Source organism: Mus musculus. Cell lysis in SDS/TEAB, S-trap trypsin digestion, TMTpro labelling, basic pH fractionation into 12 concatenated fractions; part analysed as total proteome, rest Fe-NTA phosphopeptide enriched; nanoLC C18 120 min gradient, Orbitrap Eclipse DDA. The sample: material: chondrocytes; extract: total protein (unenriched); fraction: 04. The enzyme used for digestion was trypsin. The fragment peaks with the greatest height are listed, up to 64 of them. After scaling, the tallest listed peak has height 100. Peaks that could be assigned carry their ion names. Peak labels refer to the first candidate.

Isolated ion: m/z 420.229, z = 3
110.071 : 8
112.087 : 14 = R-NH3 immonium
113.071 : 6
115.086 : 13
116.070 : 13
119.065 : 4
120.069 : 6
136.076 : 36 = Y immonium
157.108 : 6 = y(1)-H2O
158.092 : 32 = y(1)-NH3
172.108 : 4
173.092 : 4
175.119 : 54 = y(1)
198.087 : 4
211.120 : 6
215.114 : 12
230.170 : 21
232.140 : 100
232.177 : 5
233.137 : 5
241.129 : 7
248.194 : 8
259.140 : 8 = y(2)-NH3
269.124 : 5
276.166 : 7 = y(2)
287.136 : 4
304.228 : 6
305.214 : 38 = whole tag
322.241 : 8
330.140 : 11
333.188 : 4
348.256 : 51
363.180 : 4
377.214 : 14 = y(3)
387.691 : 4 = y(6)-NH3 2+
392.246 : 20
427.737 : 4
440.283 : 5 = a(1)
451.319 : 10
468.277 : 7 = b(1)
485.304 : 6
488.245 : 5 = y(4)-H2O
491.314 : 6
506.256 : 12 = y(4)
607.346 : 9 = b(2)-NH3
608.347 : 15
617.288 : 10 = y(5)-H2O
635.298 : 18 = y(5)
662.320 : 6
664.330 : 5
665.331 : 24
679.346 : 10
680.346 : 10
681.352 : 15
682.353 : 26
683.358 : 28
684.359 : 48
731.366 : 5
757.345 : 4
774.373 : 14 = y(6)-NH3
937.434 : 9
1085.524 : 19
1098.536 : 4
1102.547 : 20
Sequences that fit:
  [+304.2071]-YREETTR (99%)
Modified residues: a TMTpro tag on the N-terminus; Formula: C47[13C]7H88N14[15N]2O18; Calculated mass: 1257.6638 Da; Matched intensity: 32%; Bond coverage: 6 of 6; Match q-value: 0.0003; Taxon: Mus musculus; Order taken from the database: none